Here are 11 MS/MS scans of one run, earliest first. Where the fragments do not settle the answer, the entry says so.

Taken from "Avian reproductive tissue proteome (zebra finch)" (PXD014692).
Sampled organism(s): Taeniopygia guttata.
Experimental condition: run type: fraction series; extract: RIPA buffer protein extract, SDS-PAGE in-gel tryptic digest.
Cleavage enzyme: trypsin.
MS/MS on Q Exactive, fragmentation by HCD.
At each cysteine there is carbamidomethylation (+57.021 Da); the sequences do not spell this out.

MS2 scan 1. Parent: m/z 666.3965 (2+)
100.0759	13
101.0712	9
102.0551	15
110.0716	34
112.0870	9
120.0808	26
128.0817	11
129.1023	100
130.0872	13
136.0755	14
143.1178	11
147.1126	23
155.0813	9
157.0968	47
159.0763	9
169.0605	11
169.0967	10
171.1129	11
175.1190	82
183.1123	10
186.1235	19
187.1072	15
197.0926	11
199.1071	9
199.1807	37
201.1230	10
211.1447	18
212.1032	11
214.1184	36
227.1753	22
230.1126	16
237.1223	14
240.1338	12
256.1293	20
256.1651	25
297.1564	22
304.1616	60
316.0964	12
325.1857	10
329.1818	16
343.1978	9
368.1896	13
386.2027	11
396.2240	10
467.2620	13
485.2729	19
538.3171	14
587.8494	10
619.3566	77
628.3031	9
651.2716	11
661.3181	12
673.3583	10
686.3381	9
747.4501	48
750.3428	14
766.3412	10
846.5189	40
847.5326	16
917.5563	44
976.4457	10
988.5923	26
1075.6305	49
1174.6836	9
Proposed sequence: GVVSAAVKPIFSR with an M+1 precursor
Conf.: 0.99
Fragment annotation:
100.0759	13	?
101.0712	9	?
102.0551	15	?
110.0716	34	?
112.0870	9	imm R-NH3
120.0808	26	imm F
128.0817	11	?
129.1023	100	a(2)
130.0872	13	?
136.0755	14	?
143.1178	11	internal AV-CO
147.1126	23	?
155.0813	9	?
157.0968	47	b(2)
159.0763	9	internal SA
169.0605	11	?
169.0967	10	internal VS-H2O
171.1129	11	internal AV
175.1190	82	y(1)
183.1123	10	?
186.1235	19	?
187.1072	15	internal VS
197.0926	11	?
199.1071	9	?
199.1807	37	?
201.1230	10	?
211.1447	18	internal PI
212.1032	11	internal SAA-H2O
214.1184	36	?
227.1753	22	?
230.1126	16	internal SAA
237.1223	14	?
240.1338	12	?
256.1293	20	?
256.1651	25	b(3)
297.1564	22	?
304.1616	60	?
316.0964	12	?
325.1857	10	b(4)-H2O
329.1818	16	internal VSAA
343.1978	9	b(4)
368.1896	13	?
386.2027	11	?
396.2240	10	b(5)-H2O
467.2620	13	b(6)-H2O
485.2729	19	b(6)
538.3171	14	y(10)++
587.8494	10	y(11)++
619.3566	77	y(5)
628.3031	9	?
651.2716	11	?
661.3181	12	?
673.3583	10	?
686.3381	9	?
747.4501	48	y(6)
750.3428	14	?
766.3412	10	?
846.5189	40	y(7)
847.5326	16	?
917.5563	44	y(8)
976.4457	10	?
988.5923	26	y(9)
1075.6305	49	y(10)
1174.6836	9	y(11)

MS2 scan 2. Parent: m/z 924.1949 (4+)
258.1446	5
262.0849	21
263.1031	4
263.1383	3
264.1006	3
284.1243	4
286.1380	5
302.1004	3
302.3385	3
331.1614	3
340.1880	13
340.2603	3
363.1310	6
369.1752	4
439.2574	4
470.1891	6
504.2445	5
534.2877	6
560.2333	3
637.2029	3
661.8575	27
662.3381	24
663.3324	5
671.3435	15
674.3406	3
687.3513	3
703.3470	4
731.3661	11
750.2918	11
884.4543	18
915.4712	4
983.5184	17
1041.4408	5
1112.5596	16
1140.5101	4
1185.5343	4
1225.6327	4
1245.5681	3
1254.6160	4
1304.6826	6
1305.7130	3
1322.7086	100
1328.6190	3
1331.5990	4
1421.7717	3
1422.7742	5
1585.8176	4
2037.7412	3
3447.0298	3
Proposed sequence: M[+15.9949]NTCNLSSLDKQEGVEDGIYVPIEVNVHTQTGK with an M+2 precursor
Conf.: 0.90
Fragment annotation:
258.1446	5	?
262.0849	21	b(2)
263.1031	4	?
263.1383	3	internal YV
264.1006	3	?
284.1243	4	?
286.1380	5	internal EGV
302.1004	3	?
302.3385	3	?
331.1614	3	internal TQT
340.1880	13	internal PIE
340.2603	3	?
363.1310	6	b(3)
369.1752	4	?
439.2574	4	?
470.1891	6	?
504.2445	5	?
534.2877	6	y(5)
560.2333	3	?
637.2029	3	b(5)
661.8575	27	y(12)++
662.3381	24	?
663.3324	5	?
671.3435	15	y(6)
674.3406	3	?
687.3513	3	?
703.3470	4	?
731.3661	11	?
750.2918	11	b(6)
884.4543	18	y(8)
915.4712	4	?
983.5184	17	y(9)
1041.4408	5	?
1112.5596	16	y(10)
1140.5101	4	?
1185.5343	4	b(21)++
1225.6327	4	y(11)
1245.5681	3	?
1254.6160	4	?
1304.6826	6	y(12)-H2O
1305.7130	3	?
1322.7086	100	y(12)
1328.6190	3	?
1331.5990	4	?
1421.7717	3	y(13)
1422.7742	5	y(13) iso1
1585.8176	4	?
2037.7412	3	?
3447.0298	3	?

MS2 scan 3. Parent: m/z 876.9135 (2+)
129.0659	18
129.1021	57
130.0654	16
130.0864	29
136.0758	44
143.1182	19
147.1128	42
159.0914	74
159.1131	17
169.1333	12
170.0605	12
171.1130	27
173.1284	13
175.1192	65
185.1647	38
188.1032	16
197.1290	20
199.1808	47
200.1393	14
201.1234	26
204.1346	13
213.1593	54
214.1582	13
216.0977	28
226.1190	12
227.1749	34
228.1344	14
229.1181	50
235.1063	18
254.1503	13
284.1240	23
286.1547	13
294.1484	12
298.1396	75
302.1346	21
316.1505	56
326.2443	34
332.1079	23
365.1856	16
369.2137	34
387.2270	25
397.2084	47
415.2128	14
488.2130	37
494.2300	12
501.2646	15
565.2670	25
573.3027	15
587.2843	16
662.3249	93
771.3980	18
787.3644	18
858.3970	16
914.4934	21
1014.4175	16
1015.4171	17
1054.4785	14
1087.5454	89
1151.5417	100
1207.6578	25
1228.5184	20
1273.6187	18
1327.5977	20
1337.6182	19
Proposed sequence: IDSVWPFDQVAEAM[+15.9949]K with an M+1 precursor
Conf.: 0.90
Fragment annotation:
129.0659	18	?
129.1021	57	y(1)-H2O
130.0654	16	?
130.0864	29	y(1)-NH3
136.0758	44	?
143.1182	19	?
147.1128	42	y(1)
159.0914	74	imm W
159.1131	17	?
169.1333	12	?
170.0605	12	?
171.1130	27	?
173.1284	13	?
175.1192	65	?
185.1647	38	?
188.1032	16	?
197.1290	20	?
199.1808	47	?
200.1393	14	?
201.1234	26	a(2)
204.1346	13	?
213.1593	54	?
214.1582	13	?
216.0977	28	?
226.1190	12	?
227.1749	34	?
228.1344	14	?
229.1181	50	b(2)
235.1063	18	?
254.1503	13	?
284.1240	23	internal DSV-H2O
286.1547	13	?
294.1484	12	y(2)
298.1396	75	b(3)-H2O
302.1346	21	internal DSV
316.1505	56	b(3)
326.2443	34	?
332.1079	23	?
365.1856	16	y(3)
369.2137	34	?
387.2270	25	?
397.2084	47	b(4)-H2O
415.2128	14	?
488.2130	37	internal DSVW
494.2300	12	y(4)
501.2646	15	y(5)-CH4SO
565.2670	25	y(5)
573.3027	15	?
587.2843	16	internal PFDQV
662.3249	93	?
771.3980	18	?
787.3644	18	?
858.3970	16	?
914.4934	21	?
1014.4175	16	?
1015.4171	17	?
1054.4785	14	y(9)
1087.5454	89	y(10)-CH4SO
1151.5417	100	y(10)
1207.6578	25	?
1228.5184	20	?
1273.6187	18	y(11)-CH4SO
1327.5977	20	?
1337.6182	19	y(11)

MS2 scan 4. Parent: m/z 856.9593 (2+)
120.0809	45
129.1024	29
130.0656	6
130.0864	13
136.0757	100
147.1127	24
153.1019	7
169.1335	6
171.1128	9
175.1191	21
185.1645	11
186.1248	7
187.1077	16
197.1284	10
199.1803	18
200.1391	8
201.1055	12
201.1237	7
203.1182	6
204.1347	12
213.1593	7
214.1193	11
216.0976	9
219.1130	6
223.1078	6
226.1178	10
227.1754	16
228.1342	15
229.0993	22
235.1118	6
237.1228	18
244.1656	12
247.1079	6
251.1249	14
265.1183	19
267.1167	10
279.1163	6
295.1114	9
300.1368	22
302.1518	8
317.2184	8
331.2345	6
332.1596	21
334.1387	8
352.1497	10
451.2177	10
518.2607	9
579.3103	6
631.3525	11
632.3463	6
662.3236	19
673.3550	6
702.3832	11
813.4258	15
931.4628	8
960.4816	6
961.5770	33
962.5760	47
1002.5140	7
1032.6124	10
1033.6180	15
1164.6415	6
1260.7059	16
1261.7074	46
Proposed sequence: VSYTPMAPGSYLIAIK with an M+2 precursor
Conf.: 0.85
Fragment annotation:
120.0809	45	?
129.1024	29	y(1)-H2O
130.0656	6	?
130.0864	13	y(1)-NH3
136.0757	100	imm Y
147.1127	24	y(1)
153.1019	7	?
169.1335	6	?
171.1128	9	?
175.1191	21	?
185.1645	11	?
186.1248	7	?
187.1077	16	b(2)
197.1284	10	?
199.1803	18	?
200.1391	8	?
201.1055	12	?
201.1237	7	?
203.1182	6	?
204.1347	12	?
213.1593	7	?
214.1193	11	?
216.0976	9	?
219.1130	6	?
223.1078	6	?
226.1178	10	internal APG
227.1754	16	?
228.1342	15	?
229.0993	22	?
235.1118	6	?
237.1228	18	?
244.1656	12	?
247.1079	6	?
251.1249	14	?
265.1183	19	?
267.1167	10	?
279.1163	6	?
295.1114	9	?
300.1368	22	internal PMA
302.1518	8	?
317.2184	8	?
331.2345	6	y(3)
332.1596	21	b(3)-H2O
334.1387	8	internal SYT-H2O
352.1497	10	internal SYT
451.2177	10	b(4)
518.2607	9	internal PGSYL
579.3103	6	?
631.3525	11	?
632.3463	6	?
662.3236	19	?
673.3550	6	?
702.3832	11	?
813.4258	15	?
931.4628	8	?
960.4816	6	?
961.5770	33	y(9)
962.5760	47	y(9) iso1
1002.5140	7	?
1032.6124	10	y(10)
1033.6180	15	y(10) iso1
1164.6415	6	?
1260.7059	16	y(12)
1261.7074	46	y(12) iso1

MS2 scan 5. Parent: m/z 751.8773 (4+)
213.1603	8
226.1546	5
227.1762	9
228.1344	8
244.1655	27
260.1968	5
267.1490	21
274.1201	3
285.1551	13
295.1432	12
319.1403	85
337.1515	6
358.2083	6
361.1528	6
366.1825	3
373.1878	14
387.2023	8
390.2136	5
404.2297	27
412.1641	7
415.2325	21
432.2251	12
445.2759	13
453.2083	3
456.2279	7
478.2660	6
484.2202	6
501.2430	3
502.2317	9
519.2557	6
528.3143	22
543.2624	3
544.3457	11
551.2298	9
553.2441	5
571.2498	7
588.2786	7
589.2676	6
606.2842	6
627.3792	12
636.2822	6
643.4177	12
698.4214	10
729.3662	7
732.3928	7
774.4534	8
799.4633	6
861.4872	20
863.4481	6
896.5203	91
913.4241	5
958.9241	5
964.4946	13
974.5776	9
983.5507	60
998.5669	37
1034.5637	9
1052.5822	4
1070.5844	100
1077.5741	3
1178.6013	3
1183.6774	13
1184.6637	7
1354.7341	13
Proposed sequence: IQHSITAQDHQPTPDSCILSMVVGQLK with an M+1 precursor
Conf.: 0.75
Runners-up: IQHSITAQDHQ[+0.9840]PTPDSCILSMVVGQLK [0.05]
Deamidation and a 13C precursor both add about 1 Da.
Fragment annotation (first sequence):
213.1603	8	?
226.1546	5	?
227.1762	9	?
228.1344	8	?
244.1655	27	?
260.1968	5	y(2)
267.1490	21	?
274.1201	3	?
285.1551	13	?
295.1432	12	?
319.1403	85	?
337.1515	6	?
358.2083	6	?
361.1528	6	?
366.1825	3	?
373.1878	14	?
387.2023	8	?
390.2136	5	?
404.2297	27	?
412.1641	7	?
415.2325	21	?
432.2251	12	?
445.2759	13	y(4)
453.2083	3	?
456.2279	7	?
478.2660	6	?
484.2202	6	?
501.2430	3	?
502.2317	9	?
519.2557	6	?
528.3143	22	?
543.2624	3	?
544.3457	11	y(5)
551.2298	9	?
553.2441	5	?
571.2498	7	?
588.2786	7	?
589.2676	6	?
606.2842	6	?
627.3792	12	?
636.2822	6	?
643.4177	12	y(6)
698.4214	10	?
729.3662	7	b(13)++
732.3928	7	?
774.4534	8	y(7)
799.4633	6	?
861.4872	20	y(8)
863.4481	6	?
896.5203	91	?
913.4241	5	?
958.9241	5	b(17)++
964.4946	13	?
974.5776	9	y(9)
983.5507	60	?
998.5669	37	?
1034.5637	9	?
1052.5822	4	?
1070.5844	100	?
1077.5741	3	?
1178.6013	3	?
1183.6774	13	?
1184.6637	7	?
1354.7341	13	?

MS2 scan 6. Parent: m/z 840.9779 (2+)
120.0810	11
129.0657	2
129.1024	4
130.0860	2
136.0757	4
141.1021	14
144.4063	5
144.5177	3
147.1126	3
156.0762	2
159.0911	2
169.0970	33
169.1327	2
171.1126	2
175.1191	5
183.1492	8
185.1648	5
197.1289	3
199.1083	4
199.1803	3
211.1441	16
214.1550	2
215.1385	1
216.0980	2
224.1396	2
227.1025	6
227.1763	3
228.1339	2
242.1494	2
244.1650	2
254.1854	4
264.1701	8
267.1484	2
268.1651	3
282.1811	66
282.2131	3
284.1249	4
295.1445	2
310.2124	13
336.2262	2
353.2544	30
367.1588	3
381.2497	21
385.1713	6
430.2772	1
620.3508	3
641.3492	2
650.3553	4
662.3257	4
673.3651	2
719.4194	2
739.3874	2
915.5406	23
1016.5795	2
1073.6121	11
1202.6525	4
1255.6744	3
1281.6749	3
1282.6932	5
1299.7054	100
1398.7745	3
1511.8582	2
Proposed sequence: APLVPEGTPVVNALFR with an M+1 precursor
Conf.: 0.99
Fragment annotation:
120.0810	11	imm F
129.0657	2	?
129.1024	4	?
130.0860	2	?
136.0757	4	?
141.1021	14	a(2)
144.4063	5	?
144.5177	3	?
147.1126	3	?
156.0762	2	?
159.0911	2	?
169.0970	33	b(2)
169.1327	2	internal VP-CO
171.1126	2	internal TP-CO
175.1191	5	y(1)
183.1492	8	internal PL-CO
185.1648	5	?
197.1289	3	internal VP
199.1083	4	internal TP
199.1803	3	?
211.1441	16	internal PL
214.1550	2	?
215.1385	1	?
216.0980	2	?
224.1396	2	?
227.1025	6	internal PE
227.1763	3	?
228.1339	2	?
242.1494	2	?
244.1650	2	?
254.1854	4	a(3)
264.1701	8	b(3)-H2O
267.1484	2	?
268.1651	3	?
282.1811	66	b(3)
282.2131	3	?
284.1249	4	internal PEG
295.1445	2	?
310.2124	13	internal PLV
336.2262	2	?
353.2544	30	a(4)
367.1588	3	?
381.2497	21	b(4)
385.1713	6	internal PEGT
430.2772	1	?
620.3508	3	y(5)
641.3492	2	y(12)-H2O++
650.3553	4	y(12)++
662.3257	4	?
673.3651	2	?
719.4194	2	y(6)
739.3874	2	?
915.5406	23	y(8)
1016.5795	2	y(9)
1073.6121	11	y(10)
1202.6525	4	y(11)
1255.6744	3	?
1281.6749	3	?
1282.6932	5	?
1299.7054	100	y(12)
1398.7745	3	y(13)
1511.8582	2	y(14)

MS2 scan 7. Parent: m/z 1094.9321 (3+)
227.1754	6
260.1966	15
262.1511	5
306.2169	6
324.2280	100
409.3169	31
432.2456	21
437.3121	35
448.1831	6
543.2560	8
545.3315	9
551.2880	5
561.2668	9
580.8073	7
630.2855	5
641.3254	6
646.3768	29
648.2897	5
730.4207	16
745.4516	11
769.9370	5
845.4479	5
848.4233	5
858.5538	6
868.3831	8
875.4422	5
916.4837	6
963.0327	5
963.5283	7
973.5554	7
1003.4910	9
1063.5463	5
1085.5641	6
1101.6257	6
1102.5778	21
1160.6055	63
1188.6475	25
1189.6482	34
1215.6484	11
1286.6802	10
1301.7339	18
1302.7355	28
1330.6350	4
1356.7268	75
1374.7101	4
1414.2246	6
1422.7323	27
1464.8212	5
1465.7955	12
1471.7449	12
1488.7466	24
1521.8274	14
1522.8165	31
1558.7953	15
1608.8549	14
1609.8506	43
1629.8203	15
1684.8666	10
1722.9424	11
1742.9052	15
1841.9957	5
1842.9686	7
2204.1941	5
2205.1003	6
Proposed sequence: LPLLPSLTNQPHQVLASDPVPFADLQQVSR with an M+2 precursor
Conf.: 0.99
Fragment annotation:
227.1754	6	internal LL
260.1966	15	?
262.1511	5	y(2)
306.2169	6	b(3)-H2O
324.2280	100	b(3)
409.3169	31	a(4)
432.2456	21	?
437.3121	35	b(4)
448.1831	6	?
543.2560	8	?
545.3315	9	?
551.2880	5	?
561.2668	9	?
580.8073	7	y(10)++
630.2855	5	?
641.3254	6	internal PSLTNQ
646.3768	29	?
648.2897	5	?
730.4207	16	y(6)
745.4516	11	?
769.9370	5	b(14)++
845.4479	5	y(7)
848.4233	5	?
858.5538	6	?
868.3831	8	?
875.4422	5	?
916.4837	6	y(8)
963.0327	5	b(18)++
963.5283	7	b(18)++ iso1
973.5554	7	?
1003.4910	9	?
1063.5463	5	y(9)
1085.5641	6	?
1101.6257	6	?
1102.5778	21	y(20)++
1160.6055	63	y(10)
1188.6475	25	?
1189.6482	34	?
1215.6484	11	?
1286.6802	10	?
1301.7339	18	?
1302.7355	28	?
1330.6350	4	?
1356.7268	75	y(12)
1374.7101	4	?
1414.2246	6	y(26)-NH3++
1422.7323	27	y(26)++
1464.8212	5	?
1465.7955	12	?
1471.7449	12	y(13)
1488.7466	24	?
1521.8274	14	?
1522.8165	31	?
1558.7953	15	y(14)
1608.8549	14	?
1609.8506	43	?
1629.8203	15	y(15)
1684.8666	10	?
1722.9424	11	?
1742.9052	15	y(16)
1841.9957	5	?
1842.9686	7	?
2204.1941	5	?
2205.1003	6	?

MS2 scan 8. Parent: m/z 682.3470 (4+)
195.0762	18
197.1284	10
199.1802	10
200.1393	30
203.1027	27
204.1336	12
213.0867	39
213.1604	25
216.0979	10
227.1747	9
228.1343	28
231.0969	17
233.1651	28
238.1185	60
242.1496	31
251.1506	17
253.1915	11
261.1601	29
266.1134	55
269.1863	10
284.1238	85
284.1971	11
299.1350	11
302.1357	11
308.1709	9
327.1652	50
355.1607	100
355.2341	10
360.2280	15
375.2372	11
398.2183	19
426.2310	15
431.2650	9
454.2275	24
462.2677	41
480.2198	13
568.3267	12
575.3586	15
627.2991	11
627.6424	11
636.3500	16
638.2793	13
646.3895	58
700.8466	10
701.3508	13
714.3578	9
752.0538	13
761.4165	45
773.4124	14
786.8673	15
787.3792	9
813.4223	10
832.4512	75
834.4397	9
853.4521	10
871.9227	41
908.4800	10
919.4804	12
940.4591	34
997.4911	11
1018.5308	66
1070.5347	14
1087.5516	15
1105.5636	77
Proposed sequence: ETAAVIFLHGLGDTGHSWADALSSIR with an M+2 precursor
Conf.: 0.99
Fragment annotation:
195.0762	18	?
197.1284	10	?
199.1802	10	?
200.1393	30	?
203.1027	27	a(2)
204.1336	12	?
213.0867	39	b(2)-H2O
213.1604	25	internal VI
216.0979	10	?
227.1747	9	?
228.1343	28	internal GLG
231.0969	17	b(2)
233.1651	28	internal IF-CO
238.1185	60	?
242.1496	31	internal AAV
251.1506	17	internal LH
253.1915	11	?
261.1601	29	internal IF
266.1134	55	?
269.1863	10	?
284.1238	85	b(3)-H2O
284.1971	11	internal AVI
299.1350	11	?
302.1357	11	b(3)
308.1709	9	internal LHG
327.1652	50	?
355.1607	100	b(4)-H2O
355.2341	10	internal AAVI
360.2280	15	internal VIF
375.2372	11	y(3)
398.2183	19	internal FLH
426.2310	15	?
431.2650	9	internal AVIF
454.2275	24	b(5)-H2O
462.2677	41	y(4)
480.2198	13	?
568.3267	12	?
575.3586	15	y(5)
627.2991	11	y(18)+++
627.6424	11	?
636.3500	16	?
638.2793	13	?
646.3895	58	y(6)
700.8466	10	y(13)++
701.3508	13	y(13)++ iso1
714.3578	9	?
752.0538	13	?
761.4165	45	y(7)
773.4124	14	?
786.8673	15	y(15)++
787.3792	9	?
813.4223	10	?
832.4512	75	y(8)
834.4397	9	?
853.4521	10	?
871.9227	41	y(17)++
908.4800	10	?
919.4804	12	?
940.4591	34	y(18)++
997.4911	11	?
1018.5308	66	y(9)
1070.5347	14	y(20)++
1087.5516	15	y(10)-H2O
1105.5636	77	y(10)

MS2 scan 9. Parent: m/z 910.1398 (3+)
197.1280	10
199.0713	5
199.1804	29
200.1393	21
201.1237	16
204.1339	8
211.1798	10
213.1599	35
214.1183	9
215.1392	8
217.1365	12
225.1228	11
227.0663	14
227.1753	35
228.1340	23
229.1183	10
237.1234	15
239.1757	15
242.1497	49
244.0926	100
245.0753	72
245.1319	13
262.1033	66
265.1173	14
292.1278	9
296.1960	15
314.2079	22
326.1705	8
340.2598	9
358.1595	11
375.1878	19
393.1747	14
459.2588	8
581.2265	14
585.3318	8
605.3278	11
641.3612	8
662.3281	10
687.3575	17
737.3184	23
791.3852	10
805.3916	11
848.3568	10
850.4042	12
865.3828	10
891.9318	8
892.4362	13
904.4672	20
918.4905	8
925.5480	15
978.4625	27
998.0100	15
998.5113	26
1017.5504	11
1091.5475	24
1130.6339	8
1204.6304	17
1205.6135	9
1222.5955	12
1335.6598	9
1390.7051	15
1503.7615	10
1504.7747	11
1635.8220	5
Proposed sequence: IVTYQGELLLQGVHDNVDIMLLQD with an M+2 precursor
Conf.: 0.75
Runners-up: IVTYQGELLLQGVHDN[+0.9840]VDIMLLQD with an M+1 precursor [0.10]
Deamidation and a 13C precursor both add about 1 Da.
Fragment annotation (first sequence):
197.1280	10	?
199.0713	5	?
199.1804	29	?
200.1393	21	?
201.1237	16	?
204.1339	8	?
211.1798	10	?
213.1599	35	b(2)
214.1183	9	?
215.1392	8	?
217.1365	12	?
225.1228	11	?
227.0663	14	?
227.1753	35	?
228.1340	23	?
229.1183	10	?
237.1234	15	?
239.1757	15	?
242.1497	49	?
244.0926	100	y(2)-H2O
245.0753	72	y(2)-NH3
245.1319	13	?
262.1033	66	y(2)
265.1173	14	?
292.1278	9	?
296.1960	15	b(3)-H2O
314.2079	22	b(3)
326.1705	8	?
340.2598	9	internal LLL
358.1595	11	y(3)-NH3
375.1878	19	y(3)
393.1747	14	internal TYQ
459.2588	8	b(4)-H2O
581.2265	14	?
585.3318	8	?
605.3278	11	b(5)
641.3612	8	?
662.3281	10	?
687.3575	17	?
737.3184	23	?
791.3852	10	b(7)
805.3916	11	?
848.3568	10	?
850.4042	12	?
865.3828	10	?
891.9318	8	?
892.4362	13	?
904.4672	20	b(8)
918.4905	8	?
925.5480	15	?
978.4625	27	?
998.0100	15	b(18)++
998.5113	26	b(18)++ iso1
1017.5504	11	b(9)
1091.5475	24	?
1130.6339	8	b(10)
1204.6304	17	?
1205.6135	9	?
1222.5955	12	?
1335.6598	9	?
1390.7051	15	?
1503.7615	10	?
1504.7747	11	?
1635.8220	5	?

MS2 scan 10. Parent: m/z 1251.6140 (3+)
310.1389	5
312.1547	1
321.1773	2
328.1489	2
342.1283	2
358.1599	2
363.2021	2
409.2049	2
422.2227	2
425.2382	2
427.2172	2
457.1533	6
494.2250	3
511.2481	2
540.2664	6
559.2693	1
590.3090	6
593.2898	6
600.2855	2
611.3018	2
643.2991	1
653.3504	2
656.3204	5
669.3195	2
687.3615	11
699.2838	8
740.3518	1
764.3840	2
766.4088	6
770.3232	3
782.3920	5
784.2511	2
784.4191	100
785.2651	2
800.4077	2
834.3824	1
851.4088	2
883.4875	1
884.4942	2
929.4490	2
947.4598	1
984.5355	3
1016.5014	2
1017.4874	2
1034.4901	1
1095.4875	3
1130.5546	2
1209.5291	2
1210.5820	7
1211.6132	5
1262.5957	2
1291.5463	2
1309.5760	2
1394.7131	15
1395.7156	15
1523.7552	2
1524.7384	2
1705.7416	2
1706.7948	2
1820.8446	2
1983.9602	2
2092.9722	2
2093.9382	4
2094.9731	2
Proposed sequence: EIDLESIFSLNPDLAPDEDIEPSPETVPPPATSSK with an M+3 precursor
Conf.: 0.75
Runners-up: EIDLESIFSLN[+0.9840]PDLAPDEDIEPSPETVPPPATSSK with an M+2 precursor [0.15]
Deamidation and a 13C precursor both add about 1 Da.
Fragment annotation (first sequence):
310.1389	5	internal PET-H2O
312.1547	1	?
321.1773	2	y(3)
328.1489	2	internal PET
342.1283	2	internal PDE
358.1599	2	b(3)
363.2021	2	internal PPPA
409.2049	2	?
422.2227	2	y(4)
425.2382	2	?
427.2172	2	internal IEPS
457.1533	6	internal PDED
494.2250	3	?
511.2481	2	?
540.2664	6	?
559.2693	1	?
590.3090	6	y(6)
593.2898	6	?
600.2855	2	b(5)
611.3018	2	internal PSPETV
643.2991	1	?
653.3504	2	?
656.3204	5	?
669.3195	2	?
687.3615	11	y(7)
699.2838	8	internal PDEDIE
740.3518	1	?
764.3840	2	?
766.4088	6	y(8)-H2O
770.3232	3	?
782.3920	5	b(7)-H2O
784.2511	2	?
784.4191	100	y(8)
785.2651	2	?
800.4077	2	b(7)
834.3824	1	?
851.4088	2	?
883.4875	1	y(9)
884.4942	2	y(9) iso1
929.4490	2	b(8)-H2O
947.4598	1	b(8)
984.5355	3	y(10)
1016.5014	2	b(9)-H2O
1017.4874	2	?
1034.4901	1	b(9)
1095.4875	3	?
1130.5546	2	y(22)-NH3++
1209.5291	2	?
1210.5820	7	?
1211.6132	5	?
1262.5957	2	?
1291.5463	2	?
1309.5760	2	?
1394.7131	15	y(14)
1395.7156	15	y(14) iso1
1523.7552	2	y(15)
1524.7384	2	?
1705.7416	2	?
1706.7948	2	?
1820.8446	2	?
1983.9602	2	?
2092.9722	2	y(20)
2093.9382	4	?
2094.9731	2	?

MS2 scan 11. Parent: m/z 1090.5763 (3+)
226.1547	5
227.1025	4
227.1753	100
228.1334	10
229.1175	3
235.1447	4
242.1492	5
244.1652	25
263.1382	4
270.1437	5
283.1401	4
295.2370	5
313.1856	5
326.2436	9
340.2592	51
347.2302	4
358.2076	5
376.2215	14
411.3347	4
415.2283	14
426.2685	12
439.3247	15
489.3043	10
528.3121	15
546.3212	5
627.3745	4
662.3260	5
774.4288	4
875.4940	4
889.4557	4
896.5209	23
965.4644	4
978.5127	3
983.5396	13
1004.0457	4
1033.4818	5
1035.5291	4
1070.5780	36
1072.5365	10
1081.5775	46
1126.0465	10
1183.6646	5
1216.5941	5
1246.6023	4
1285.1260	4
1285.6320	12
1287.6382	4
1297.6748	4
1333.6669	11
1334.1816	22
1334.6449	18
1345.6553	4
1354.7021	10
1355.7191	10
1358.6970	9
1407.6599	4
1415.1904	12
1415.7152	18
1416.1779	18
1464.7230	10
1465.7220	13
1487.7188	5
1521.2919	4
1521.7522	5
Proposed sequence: LLIVYPWTQRFFSDFGNLSSPTAIVGNPK with an M+2 precursor
Conf.: 0.95
Fragment annotation:
226.1547	5	y(2)-H2O
227.1025	4	?
227.1753	100	b(2)
228.1334	10	internal NL
229.1175	3	?
235.1447	4	internal VY-CO
242.1492	5	?
244.1652	25	y(2)
263.1382	4	internal VY
270.1437	5	internal PTA
283.1401	4	?
295.2370	5	?
313.1856	5	?
326.2436	9	internal LIV
340.2592	51	b(3)
347.2302	4	?
358.2076	5	y(3)
376.2215	14	internal IVY
411.3347	4	a(4)
415.2283	14	y(4)
426.2685	12	?
439.3247	15	b(4)
489.3043	10	internal LIVY
528.3121	15	?
546.3212	5	?
627.3745	4	y(6)
662.3260	5	?
774.4288	4	b(12)-NH3++
875.4940	4	?
889.4557	4	?
896.5209	23	y(9)
965.4644	4	?
978.5127	3	?
983.5396	13	y(10)
1004.0457	4	?
1033.4818	5	?
1035.5291	4	?
1070.5780	36	y(11)
1072.5365	10	?
1081.5775	46	?
1126.0465	10	?
1183.6646	5	y(12)
1216.5941	5	?
1246.6023	4	?
1285.1260	4	y(23)++
1285.6320	12	b(22)++
1287.6382	4	?
1297.6748	4	?
1333.6669	11	y(24)++
1334.1816	22	?
1334.6449	18	?
1345.6553	4	?
1354.7021	10	?
1355.7191	10	?
1358.6970	9	?
1407.6599	4	?
1415.1904	12	y(25)++
1415.7152	18	?
1416.1779	18	?
1464.7230	10	y(26)++
1465.7220	13	?
1487.7188	5	?
1521.2919	4	y(27)++
1521.7522	5	?